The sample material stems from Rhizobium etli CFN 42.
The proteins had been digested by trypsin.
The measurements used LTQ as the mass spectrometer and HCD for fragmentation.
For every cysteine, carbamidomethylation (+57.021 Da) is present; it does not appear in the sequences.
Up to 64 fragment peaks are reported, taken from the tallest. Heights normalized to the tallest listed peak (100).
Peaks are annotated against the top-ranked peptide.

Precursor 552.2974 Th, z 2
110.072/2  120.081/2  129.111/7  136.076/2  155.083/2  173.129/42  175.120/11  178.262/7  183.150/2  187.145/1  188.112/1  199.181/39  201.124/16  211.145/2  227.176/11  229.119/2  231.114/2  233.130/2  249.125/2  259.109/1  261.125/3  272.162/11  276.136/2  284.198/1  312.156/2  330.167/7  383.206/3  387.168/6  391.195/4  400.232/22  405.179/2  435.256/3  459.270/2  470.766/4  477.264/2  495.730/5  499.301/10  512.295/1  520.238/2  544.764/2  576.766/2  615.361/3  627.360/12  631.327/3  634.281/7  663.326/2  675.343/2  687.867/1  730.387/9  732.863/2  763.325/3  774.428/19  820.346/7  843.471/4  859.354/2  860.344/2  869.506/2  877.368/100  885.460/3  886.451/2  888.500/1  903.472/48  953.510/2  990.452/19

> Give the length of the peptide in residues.
9 residues in total.

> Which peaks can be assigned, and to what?
- y1, 175.120
- y3, 400.232
- y4, 499.301
- y5, 627.360
- y6, 774.428
- y7, 903.472
- b2, 201.124
- b3, 330.167
- y3-NH3, 383.206
- y7-H2O, 885.460
- y7-NH3, 886.451
- b3-H2O, 312.156
- a2, 173.129
- internal-EFQ-H2O, 387.168
- internal-EFQ, 405.179
- imm F, 120.081

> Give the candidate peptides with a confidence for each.
TVEFQVPQR [firm, 99%]

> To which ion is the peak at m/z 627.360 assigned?
Peak at m/z 627.360, assigned y5: the last 5 residues (QVPQR), charge 1+.

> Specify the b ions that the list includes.
b2 and b3.